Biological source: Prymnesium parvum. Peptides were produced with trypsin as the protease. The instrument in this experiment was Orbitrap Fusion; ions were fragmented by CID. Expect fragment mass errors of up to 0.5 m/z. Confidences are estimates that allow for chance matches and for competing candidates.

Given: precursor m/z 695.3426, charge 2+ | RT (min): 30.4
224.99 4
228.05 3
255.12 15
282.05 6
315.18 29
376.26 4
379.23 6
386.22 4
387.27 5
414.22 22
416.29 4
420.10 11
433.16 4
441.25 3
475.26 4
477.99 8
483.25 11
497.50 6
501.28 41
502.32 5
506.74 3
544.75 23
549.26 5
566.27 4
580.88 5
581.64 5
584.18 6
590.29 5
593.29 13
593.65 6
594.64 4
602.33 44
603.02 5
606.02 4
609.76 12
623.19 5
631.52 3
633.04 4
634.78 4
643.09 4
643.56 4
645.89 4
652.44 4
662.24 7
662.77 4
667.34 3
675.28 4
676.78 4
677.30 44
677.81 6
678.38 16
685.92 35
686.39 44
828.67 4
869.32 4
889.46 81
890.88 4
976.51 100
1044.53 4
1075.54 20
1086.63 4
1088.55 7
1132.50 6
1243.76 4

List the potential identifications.
SVQVSPTEDATQK
Confidence in the match: confident, 99%

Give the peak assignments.
b3 at 315.18 | y3 at 376.26 | a4 at 386.22 | b4 at 414.22 | b5-H2O at 483.25 | b5 at 501.28 | b5 M+1 at 502.32 | y11-H2O^2+ at 593.29 | y11^2+ at 602.33 | precursor-H2O^2+ at 686.39 | y8 at 889.46 | y9 at 976.51 | y10 at 1075.54

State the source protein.
H(+)-exporting diphosphatase (AB1Y20_004813, A0AB34J093), residues 554 to 566.